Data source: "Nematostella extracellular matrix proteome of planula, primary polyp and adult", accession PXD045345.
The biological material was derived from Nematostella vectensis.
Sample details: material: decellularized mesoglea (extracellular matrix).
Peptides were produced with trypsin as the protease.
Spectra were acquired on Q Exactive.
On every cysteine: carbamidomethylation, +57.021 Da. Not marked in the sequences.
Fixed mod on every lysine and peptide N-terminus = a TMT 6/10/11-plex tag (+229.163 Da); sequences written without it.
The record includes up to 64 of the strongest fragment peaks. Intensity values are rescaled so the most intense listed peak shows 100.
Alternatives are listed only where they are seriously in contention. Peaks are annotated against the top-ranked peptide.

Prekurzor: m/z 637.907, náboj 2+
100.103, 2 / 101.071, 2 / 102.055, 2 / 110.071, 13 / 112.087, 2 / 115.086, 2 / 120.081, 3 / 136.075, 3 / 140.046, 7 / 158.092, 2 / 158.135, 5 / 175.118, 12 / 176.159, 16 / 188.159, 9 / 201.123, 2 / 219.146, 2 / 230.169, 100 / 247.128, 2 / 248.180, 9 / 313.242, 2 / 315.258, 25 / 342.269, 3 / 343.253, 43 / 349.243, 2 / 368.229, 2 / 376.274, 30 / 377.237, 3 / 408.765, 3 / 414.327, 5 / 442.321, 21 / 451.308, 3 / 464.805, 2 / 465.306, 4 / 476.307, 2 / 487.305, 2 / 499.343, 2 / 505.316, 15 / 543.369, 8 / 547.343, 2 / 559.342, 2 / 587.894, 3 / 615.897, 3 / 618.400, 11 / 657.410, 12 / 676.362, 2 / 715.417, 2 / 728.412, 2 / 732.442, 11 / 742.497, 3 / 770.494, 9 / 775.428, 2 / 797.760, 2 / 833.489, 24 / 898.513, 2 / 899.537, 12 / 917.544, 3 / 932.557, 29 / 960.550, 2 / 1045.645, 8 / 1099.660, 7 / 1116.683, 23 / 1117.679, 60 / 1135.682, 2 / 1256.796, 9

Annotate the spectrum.
intact tag (230.17) | b1 (343.25) | y1 (376.27) | y6 (932.56) | a1 (315.26) | y5 (833.49) | b2 (442.32) | y2 (505.32) | b4 (657.41) | b6 (899.54) | y3 (618.40) | y4 (732.44) | b5 (770.49) | b3 (543.37) | a2 (414.33) | a5 (742.50) | y4-NH3 (715.42) | imm. E (102.06) | int VT (201.12) | y2-H2O (487.31)

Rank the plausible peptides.
  IVTNLEK, probability 0.99

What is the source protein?
Uncharacterized protein (NEMVEDRAFT_v1g246196, A7SMH2), residues 44 to 50.